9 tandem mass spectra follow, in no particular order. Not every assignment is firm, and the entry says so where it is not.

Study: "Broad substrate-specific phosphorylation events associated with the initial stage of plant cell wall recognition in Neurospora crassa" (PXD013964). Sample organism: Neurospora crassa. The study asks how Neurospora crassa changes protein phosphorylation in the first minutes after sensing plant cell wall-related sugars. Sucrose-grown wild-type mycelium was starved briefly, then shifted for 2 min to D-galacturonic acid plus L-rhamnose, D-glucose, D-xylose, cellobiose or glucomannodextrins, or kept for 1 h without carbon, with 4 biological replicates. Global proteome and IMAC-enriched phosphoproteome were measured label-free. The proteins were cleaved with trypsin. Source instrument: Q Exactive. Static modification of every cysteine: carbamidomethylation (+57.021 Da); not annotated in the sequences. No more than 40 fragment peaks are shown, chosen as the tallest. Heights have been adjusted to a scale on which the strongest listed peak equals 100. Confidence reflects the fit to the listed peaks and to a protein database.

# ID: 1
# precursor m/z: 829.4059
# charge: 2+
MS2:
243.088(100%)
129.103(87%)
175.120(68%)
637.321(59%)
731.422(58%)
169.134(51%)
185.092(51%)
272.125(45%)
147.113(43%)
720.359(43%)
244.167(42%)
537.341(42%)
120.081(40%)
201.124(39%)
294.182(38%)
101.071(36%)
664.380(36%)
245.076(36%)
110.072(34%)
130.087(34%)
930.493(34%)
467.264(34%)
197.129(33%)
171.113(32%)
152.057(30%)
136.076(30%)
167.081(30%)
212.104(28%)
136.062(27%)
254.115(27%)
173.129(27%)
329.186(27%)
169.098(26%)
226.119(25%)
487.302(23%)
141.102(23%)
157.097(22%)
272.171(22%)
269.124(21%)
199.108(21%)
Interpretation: TTSLQVPLT[Phospho]PYTEK (possible) or T[Phospho]TSLQVPLTPYTEK (unlikely) or TT[Phospho]SLQVPLTPYTEK (unlikely)
Fragment ions (top candidate):
101.071 → imm(Q)
129.103 → y(1)-H2O
130.087 → y(1)-NH3
136.076 → imm(Y)
147.113 → y(1)
185.092 → b(2)-H2O
272.125 → b(3)-H2O
637.321 → y(5)
720.359 → y(6)-H3PO4
930.493 → y(8)-H3PO4

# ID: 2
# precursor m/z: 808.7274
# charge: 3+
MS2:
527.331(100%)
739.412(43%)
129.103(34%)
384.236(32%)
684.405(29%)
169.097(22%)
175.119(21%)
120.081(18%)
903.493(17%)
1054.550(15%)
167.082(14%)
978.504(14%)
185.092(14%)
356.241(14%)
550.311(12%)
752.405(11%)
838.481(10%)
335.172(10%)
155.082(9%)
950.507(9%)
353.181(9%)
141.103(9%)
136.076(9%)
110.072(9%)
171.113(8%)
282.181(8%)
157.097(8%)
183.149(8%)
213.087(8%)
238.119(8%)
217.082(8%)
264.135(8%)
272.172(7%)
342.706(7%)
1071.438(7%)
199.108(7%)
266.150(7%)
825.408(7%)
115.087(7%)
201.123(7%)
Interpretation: RGGIPSPCPS[Phospho]PAISEVPDPLAAR (likely) or RGGIPS[Phospho]PCPSPAISEVPDPLAAR (unlikely)
Fragment ions (top candidate):
141.103 → internal PA-CO
157.097 → internal PS-CO
167.082 → internal PS-H2O
169.097 → internal PA
171.113 → internal GI
175.119 → y(1)
185.092 → internal PS
201.123 → internal IS
213.087 → internal PD
217.082 → internal SE
282.181 → internal PAI
356.241 → a(4)
384.236 → b(4)
527.331 → y(5)
550.311 → b(6)-H2O
739.412 → y(7)
825.408 → b(8)
838.481 → y(8)
1054.550 → y(10)
1071.438 → b(10)-H2O

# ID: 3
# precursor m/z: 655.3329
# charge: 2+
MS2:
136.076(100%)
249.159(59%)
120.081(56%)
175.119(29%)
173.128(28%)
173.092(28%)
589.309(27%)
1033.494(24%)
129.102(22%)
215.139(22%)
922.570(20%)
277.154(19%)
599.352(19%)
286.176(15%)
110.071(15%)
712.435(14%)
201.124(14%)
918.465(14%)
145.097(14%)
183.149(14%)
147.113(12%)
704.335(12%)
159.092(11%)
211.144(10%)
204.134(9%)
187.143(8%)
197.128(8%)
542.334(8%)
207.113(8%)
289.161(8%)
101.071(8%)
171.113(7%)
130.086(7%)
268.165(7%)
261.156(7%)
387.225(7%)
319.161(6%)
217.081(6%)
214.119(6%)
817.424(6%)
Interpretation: YLDTLDWVER (probable)
Fragment ions:
136.076 → imm(Y)
159.092 → imm(W)
175.119 → y(1)
187.143 → internal TL-CO
197.128 → internal TL-H2O
215.139 → internal TL
217.081 → internal DT
249.159 → a(2)
277.154 → b(2)
589.309 → y(4)
704.335 → y(5)
817.424 → y(6)
918.465 → y(7)
1033.494 → y(8)

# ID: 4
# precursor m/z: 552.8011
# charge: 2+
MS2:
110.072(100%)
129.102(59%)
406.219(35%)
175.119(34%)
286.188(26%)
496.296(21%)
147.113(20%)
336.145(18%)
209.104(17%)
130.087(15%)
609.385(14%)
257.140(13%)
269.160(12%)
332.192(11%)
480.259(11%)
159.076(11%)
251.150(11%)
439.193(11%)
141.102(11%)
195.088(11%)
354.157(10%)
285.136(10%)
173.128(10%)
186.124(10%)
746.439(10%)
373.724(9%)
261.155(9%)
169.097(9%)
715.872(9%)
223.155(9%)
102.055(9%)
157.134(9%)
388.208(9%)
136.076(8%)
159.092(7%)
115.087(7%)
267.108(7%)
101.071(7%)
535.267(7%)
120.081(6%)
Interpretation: TGAEHLHIAR (confident)
Fragment ions:
102.055 → imm(E)
110.072 → imm(H)
159.076 → b(2)
175.119 → y(1)
373.724 → y(6)++
388.208 → internal HLH
496.296 → y(4)
609.385 → y(5)
746.439 → y(6)

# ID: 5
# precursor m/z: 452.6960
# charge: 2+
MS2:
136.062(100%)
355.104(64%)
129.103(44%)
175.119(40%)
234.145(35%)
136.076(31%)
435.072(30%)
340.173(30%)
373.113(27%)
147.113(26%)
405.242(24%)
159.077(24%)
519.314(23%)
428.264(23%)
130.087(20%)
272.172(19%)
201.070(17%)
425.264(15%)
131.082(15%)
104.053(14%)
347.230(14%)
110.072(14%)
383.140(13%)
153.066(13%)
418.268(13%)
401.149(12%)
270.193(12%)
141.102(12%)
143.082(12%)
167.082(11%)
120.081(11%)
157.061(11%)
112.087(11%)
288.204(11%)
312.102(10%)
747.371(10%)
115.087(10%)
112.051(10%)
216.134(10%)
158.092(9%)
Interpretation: SS[Phospho]MTALSK (likely) or S[Phospho]SMTALSK (unlikely)
Fragment ions (top candidate):
104.053 → imm(M)
129.103 → y(1)-H2O
130.087 → y(1)-NH3
147.113 → y(1)
157.061 → b(2)-H3PO4
216.134 → y(2)-H2O
234.145 → y(2)
347.230 → y(3)
418.268 → y(4)
519.314 → y(5)

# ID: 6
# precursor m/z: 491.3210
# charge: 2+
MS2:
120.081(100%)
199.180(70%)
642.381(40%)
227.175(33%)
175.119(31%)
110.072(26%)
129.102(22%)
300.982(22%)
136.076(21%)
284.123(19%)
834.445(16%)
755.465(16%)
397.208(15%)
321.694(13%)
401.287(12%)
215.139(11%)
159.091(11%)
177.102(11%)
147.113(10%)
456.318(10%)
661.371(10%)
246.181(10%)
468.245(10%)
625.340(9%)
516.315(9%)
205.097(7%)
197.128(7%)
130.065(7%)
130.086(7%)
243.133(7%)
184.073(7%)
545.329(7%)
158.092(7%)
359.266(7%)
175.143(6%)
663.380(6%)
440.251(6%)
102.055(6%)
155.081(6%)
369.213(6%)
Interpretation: IEVAIPVLK (probable)
Fragment ions:
102.055 → imm(E)
129.102 → y(1)-H2O
130.086 → y(1)-NH3
147.113 → y(1)
215.139 → a(2)
243.133 → b(2)
359.266 → y(3)
456.318 → y(4)

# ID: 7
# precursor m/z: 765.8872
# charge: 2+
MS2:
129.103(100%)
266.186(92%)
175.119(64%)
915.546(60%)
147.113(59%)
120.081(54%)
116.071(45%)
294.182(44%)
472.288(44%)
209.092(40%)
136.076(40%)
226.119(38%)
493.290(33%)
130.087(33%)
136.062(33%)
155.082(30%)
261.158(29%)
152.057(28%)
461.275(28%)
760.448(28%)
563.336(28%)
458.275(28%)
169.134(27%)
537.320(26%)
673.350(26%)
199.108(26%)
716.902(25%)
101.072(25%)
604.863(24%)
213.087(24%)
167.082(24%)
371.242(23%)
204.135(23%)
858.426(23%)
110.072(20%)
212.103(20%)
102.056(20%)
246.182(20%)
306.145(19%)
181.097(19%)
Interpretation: GPLRS[Phospho]PGLPDTNVK (probable)
Fragment ions:
129.103 → y(1)-H2O
130.087 → y(1)-NH3
147.113 → y(1)
155.082 → b(2)
246.182 → y(2)
461.275 → y(4)
493.290 → b(5)-H3PO4
673.350 → y(6)
716.902 → precursor-H3PO4++
760.448 → b(8)-H3PO4
858.426 → b(8)

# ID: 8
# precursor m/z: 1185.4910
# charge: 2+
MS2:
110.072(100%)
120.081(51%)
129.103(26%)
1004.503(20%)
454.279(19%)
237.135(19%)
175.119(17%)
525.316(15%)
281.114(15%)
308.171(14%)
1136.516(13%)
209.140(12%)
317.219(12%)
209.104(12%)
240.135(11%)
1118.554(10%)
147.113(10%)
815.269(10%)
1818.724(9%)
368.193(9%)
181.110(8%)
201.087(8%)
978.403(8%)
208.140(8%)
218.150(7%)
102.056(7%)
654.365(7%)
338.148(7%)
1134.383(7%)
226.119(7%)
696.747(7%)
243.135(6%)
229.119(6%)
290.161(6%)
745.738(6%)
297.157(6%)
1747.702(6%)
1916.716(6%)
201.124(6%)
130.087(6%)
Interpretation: DDDERS[Phospho]DFGDEEILEAHVAK (probable)
Fragment ions:
102.056 → imm(E)
110.072 → imm(H)
120.081 → imm(F)
129.103 → y(1)-H2O
130.087 → y(1)-NH3
147.113 → y(1)
181.110 → internal AH-CO
201.087 → internal EA
201.124 → y(2)-NH3
209.104 → internal AH
209.140 → internal HV-CO
218.150 → y(2)
237.135 → internal HV
243.135 → internal EI
308.171 → internal AHV
317.219 → y(3)
338.148 → internal EAH
454.279 → y(4)
525.316 → y(5)
654.365 → y(6)
696.747 → b(12)-H3PO4++
745.738 → b(12)++
978.403 → b(17)-H3PO4++
1136.516 → precursor-H3PO4++
1747.702 → b(15)-H3PO4
1818.724 → b(16)-H3PO4
1916.716 → b(16)

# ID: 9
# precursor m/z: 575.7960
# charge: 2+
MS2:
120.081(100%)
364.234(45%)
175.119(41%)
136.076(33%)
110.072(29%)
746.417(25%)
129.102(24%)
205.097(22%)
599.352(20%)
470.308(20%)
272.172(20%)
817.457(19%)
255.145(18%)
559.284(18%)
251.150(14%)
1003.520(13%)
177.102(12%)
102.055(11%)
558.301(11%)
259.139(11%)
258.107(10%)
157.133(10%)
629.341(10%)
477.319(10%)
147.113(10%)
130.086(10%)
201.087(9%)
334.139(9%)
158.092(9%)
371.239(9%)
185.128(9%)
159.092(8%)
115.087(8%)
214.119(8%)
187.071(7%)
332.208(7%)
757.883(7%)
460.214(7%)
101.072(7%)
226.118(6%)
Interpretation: FGEAFEVVPR (confident)
Fragment ions:
102.055 → imm(E)
120.081 → imm(F)
158.092 → y(1)-NH3
175.119 → y(1)
177.102 → a(2)
187.071 → internal GE
201.087 → internal EA
205.097 → b(2)
255.145 → y(2)-NH3
258.107 → internal GEA
272.172 → y(2)
334.139 → b(3)
371.239 → y(3)
470.308 → y(4)
599.352 → y(5)
746.417 → y(6)
817.457 → y(7)
1003.520 → y(9)